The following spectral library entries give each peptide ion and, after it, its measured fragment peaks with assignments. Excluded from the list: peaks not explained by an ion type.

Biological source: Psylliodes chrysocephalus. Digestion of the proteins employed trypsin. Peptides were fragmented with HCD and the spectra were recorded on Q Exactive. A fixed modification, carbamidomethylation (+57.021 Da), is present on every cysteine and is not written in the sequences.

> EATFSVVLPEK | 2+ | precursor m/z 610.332
<peaks>
86.097|16 = L/I immonium
102.056|5 = a1
120.081|51 = F immonium
129.102|10 = y1-H2O
130.086|5 = y1-NH3
147.113|18 = y1
173.092|24 = a2
183.076|13 = b2-H2O
187.108|4 = int(SV)
201.087|20 = b2
221.128|20 = int(TF-CO)
227.103|10 = int(PE)
235.107|4 = int(FS)
249.123|8 = int(TF)
258.144|5 = y2-H2O
276.158|4 = y2
284.124|20 = b3-H2O
286.176|7 = int(SVV)
302.135|9 = b3
355.197|5 = y3-H2O
373.208|100 = y3
431.192|10 = b4-H2O
486.293|27 = y4
501.288|5 = y9-H2O++
518.227|6 = b5-H2O
585.362|23 = y5
684.430|17 = y6
771.461|40 = y7
918.529|11 = y8
1019.577|8 = y9
</peaks>
Confidence: 0.99

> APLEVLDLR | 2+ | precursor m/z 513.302
<peaks>
72.081|22 = V immonium
84.045|5 = E-H2O immonium
86.097|100 = L/I immonium
102.056|5 = E immonium
141.102|43 = a2
169.097|48 = b2
175.119|20 = y1
183.149|30 = int(PL-CO)
211.144|19 = int(PL)
215.139|8 = int(LE-CO)
243.133|7 = int(LE)
282.181|8 = b3
288.203|87 = y2
340.187|15 = int(PLE)
403.231|8 = y3
411.221|15 = b4
439.253|5 = int(PLEV)
477.785|42 = y8++
516.314|16 = y4
615.383|31 = y5
667.364|5 = int(PLEVLD)
726.409|5 = y6-H2O
744.425|48 = y6
857.510|37 = y7
</peaks>
Confidence: 0.99

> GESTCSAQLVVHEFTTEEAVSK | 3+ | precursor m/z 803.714
<peaks>
171.076|13 = int(ST-H2O)
187.071|85 = b2
189.087|14 = int(ST)
234.144|50 = y2
248.070|12 = int(CS)
256.093|18 = b3-H2O
262.086|15 = int(TC)
274.102|21 = b3
357.139|28 = b4-H2O
404.252|13 = y4
639.303|34 = y11++
688.840|16 = y12++
738.374|29 = y13++
763.389|13 = y7
794.901|20 = y14++
798.036|23 = parent-NH3+++
850.434|20 = y15-NH3++
858.941|28 = y15++
864.429|25 = y8
894.462|50 = y16++
937.980|100 = y17++
1009.486|16 = y18-NH3++
1011.506|28 = y9
1017.993|97 = y18++
1068.525|23 = y19++
1103.531|13 = y20-NH3++
1112.042|42 = y20++
1140.547|31 = y10
1376.661|29 = y12
1475.751|15 = y13
</peaks>
Confidence: 0.99